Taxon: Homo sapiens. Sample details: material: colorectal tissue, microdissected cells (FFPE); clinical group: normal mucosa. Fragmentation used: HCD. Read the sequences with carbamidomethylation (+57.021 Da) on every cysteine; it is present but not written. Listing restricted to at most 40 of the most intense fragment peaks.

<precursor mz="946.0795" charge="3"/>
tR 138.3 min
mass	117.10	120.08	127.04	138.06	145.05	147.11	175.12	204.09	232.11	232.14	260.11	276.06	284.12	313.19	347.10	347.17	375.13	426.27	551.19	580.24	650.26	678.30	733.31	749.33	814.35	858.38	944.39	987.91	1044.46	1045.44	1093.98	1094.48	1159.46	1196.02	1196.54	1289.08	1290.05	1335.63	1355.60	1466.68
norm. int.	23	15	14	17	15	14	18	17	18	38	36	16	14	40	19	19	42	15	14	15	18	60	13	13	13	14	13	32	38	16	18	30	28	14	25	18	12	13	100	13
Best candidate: VCDAGFVLSGDTCVPVGQCGCLHDGR, very high
Modifications: only the fixed ones
Molecular formula: C115H182N36O40S4
Error: -1.1 ppm
Explained intensity: 68%
Bond coverage: 13 of 25
Protein match: IgGFc-binding protein (FCGBP, Q9Y6R7)
Fragment matches:
y1 175.12
y2 232.14
y3 347.17
y7 814.35
y10 1159.46
y10++ 580.24
y12 1355.60
y12++ 678.30
y15++ 858.38
y17++ 944.39
y18++ 987.91
y19++ 1044.46
y20++ 1093.98
y24++ 1289.08
b2 260.11
b3 375.13
b6 650.26
b7 749.33
a2 232.11
internal CD 276.06
internal CDA 347.10
Imm-F 120.08
y20++ 13C 1094.48